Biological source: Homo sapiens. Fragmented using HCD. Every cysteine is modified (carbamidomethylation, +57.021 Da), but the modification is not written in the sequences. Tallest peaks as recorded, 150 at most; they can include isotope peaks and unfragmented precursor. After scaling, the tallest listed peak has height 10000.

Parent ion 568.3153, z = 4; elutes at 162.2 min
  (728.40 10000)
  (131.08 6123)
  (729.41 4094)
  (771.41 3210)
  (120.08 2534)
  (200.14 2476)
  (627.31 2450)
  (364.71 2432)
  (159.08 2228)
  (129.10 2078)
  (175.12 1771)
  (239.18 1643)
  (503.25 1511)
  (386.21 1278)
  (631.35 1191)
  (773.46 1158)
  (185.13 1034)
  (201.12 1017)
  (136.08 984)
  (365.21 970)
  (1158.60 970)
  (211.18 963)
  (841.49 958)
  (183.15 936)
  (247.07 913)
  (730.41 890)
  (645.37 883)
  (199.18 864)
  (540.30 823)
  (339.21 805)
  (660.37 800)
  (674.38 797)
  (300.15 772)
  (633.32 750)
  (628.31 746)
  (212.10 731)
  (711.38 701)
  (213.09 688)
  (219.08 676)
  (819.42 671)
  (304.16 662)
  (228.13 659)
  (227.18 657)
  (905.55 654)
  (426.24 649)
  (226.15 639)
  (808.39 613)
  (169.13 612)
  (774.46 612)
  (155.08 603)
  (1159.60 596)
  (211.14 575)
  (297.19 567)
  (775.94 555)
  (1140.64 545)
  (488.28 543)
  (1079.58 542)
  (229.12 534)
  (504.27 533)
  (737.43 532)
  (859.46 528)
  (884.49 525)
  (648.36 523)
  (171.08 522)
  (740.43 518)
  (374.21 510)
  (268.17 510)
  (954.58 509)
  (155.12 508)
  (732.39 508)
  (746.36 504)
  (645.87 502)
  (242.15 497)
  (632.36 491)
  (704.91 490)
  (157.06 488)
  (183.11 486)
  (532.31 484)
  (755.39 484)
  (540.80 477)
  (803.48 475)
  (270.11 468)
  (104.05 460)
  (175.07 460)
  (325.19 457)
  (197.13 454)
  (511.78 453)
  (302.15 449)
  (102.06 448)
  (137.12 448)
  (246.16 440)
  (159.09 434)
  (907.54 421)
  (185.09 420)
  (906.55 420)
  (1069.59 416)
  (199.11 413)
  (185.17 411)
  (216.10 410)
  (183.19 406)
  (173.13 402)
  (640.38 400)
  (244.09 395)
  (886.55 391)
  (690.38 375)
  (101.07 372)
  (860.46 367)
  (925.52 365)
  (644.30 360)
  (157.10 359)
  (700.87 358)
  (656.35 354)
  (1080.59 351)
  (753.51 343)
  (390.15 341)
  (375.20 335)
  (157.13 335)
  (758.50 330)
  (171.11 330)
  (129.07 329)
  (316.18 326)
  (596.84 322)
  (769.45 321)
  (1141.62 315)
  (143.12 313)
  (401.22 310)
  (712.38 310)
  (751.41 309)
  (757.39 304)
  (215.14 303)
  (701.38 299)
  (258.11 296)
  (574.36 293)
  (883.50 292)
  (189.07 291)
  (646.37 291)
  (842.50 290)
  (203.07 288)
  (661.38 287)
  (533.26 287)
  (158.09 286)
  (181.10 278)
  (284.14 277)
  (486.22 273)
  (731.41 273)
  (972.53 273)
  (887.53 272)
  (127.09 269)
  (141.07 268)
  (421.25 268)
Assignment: SASSTNLKDILADLIPKEQAR
Confidence: very high
Molecular formula: C97H168N28O34; Monoisotopic mass: 2269.2278 Da; Error: +1.9 ppm; Bond coverage: 11 of 20
Assignments:
- 101.07: immonium Q
- 102.06: immonium E
- 131.08: a2
- 141.07: b2-H2O
- 158.09: y1-NH3
- 159.08: b2
- 175.12: y1
- 246.16: y2
- 300.15: int. LAD
- 316.18: y5++
- 364.71: y6++
- 365.21: y6++ M+1
- 374.21: y3
- 421.25: y7++
- 503.25: y4
- 631.35: y5
- 632.36: y5 M+1
- 711.38: y6-NH3
- 712.38: y6-NH3 M+1
- 728.40: y6
- 729.41: y6 M+1
- 730.41: y6 M+2
- 731.41: y6 M+3
- 841.49: y7
- 884.49: b17++
- 954.58: y8
- 1069.59: y9
- 1140.64: y10